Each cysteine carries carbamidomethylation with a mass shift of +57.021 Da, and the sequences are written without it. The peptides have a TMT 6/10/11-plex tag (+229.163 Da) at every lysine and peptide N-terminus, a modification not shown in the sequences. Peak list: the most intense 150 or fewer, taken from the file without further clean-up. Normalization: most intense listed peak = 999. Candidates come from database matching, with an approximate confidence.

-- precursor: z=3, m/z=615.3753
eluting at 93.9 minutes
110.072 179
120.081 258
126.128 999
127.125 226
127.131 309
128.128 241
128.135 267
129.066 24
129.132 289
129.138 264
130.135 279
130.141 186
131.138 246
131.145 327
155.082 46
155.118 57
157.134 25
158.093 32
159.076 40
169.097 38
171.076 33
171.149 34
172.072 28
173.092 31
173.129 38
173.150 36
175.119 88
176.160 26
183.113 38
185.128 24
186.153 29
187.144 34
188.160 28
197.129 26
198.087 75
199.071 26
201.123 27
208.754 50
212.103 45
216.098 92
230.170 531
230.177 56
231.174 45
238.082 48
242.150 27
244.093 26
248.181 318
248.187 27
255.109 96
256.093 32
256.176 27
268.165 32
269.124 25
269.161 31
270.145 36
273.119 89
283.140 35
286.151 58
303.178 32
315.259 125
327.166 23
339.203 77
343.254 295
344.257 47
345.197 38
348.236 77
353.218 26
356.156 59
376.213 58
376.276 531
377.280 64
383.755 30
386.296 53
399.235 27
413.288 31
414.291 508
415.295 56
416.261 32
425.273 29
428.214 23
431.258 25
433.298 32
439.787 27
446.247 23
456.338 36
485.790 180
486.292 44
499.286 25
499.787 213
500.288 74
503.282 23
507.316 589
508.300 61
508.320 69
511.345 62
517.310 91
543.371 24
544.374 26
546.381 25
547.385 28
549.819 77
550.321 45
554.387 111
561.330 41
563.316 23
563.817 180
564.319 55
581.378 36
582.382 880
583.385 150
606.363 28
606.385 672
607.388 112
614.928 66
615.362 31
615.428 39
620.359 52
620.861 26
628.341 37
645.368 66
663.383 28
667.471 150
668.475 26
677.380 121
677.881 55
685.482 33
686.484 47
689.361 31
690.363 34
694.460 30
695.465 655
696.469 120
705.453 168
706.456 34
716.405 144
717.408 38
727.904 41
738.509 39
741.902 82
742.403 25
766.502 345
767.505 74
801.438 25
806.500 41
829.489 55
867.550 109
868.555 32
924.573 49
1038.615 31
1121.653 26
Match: LAPALATGNTVVMK, probability 0.99
Modified residues: only the fixed ones; Formula: C77[13C]8H148N18[15N]2O22S; Mass error: +1.8 ppm; Matched intensity: 70%; Backbone bonds with an ion: 13 of 13; Protein: Aldehyde dehydrogenase X, mitochondrial (ALDH1B1, P30837); Species: Homo sapiens
Annotation:
126.128  reporter
127.125  reporter
127.131  reporter
128.128  reporter
128.135  reporter
129.132  reporter
129.138  reporter
130.135  reporter
130.141  reporter
131.138  reporter
131.145  reporter
155.082  int AT-18
157.134  int AL-28
159.076  int TG
169.097  int AP
172.072  int GN
173.092  int AT
173.129  int TV-28
183.113  int TV-18
185.128  int AL
198.087  int NT-18
201.123  int TV
216.098  int NT
230.170  whole tag
231.174  whole tag M+1
255.109  int TGN-18
273.119  int TGN
315.259  a1
343.254  b1
344.257  b1 M+1
353.218  int APAL
376.276  y1
377.280  y1 M+1
386.296  a2
414.291  b2
415.295  b2 M+1
507.316  y2
508.320  y2 M+1
511.345  b3
554.387  a4
582.382  b4
583.385  b4 M+1
606.385  y3
607.388  y3 M+1
667.471  a5
668.475  a5 M+1
695.465  b5
696.469  b5 M+1
705.453  y4
706.456  y4 M+1
738.509  a6
766.502  b6
767.505  b6 M+1
806.500  y5
867.550  b7
868.555  b7 M+1
924.573  b8
1038.615  b9
1121.653  b10-18

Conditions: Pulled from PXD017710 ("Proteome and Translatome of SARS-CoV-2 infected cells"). Species sampled: Homo sapiens. Protein digestion was performed with trypsin. The peptide ions were fragmented by HCD; the mass spectrometer was Q Exactive HF.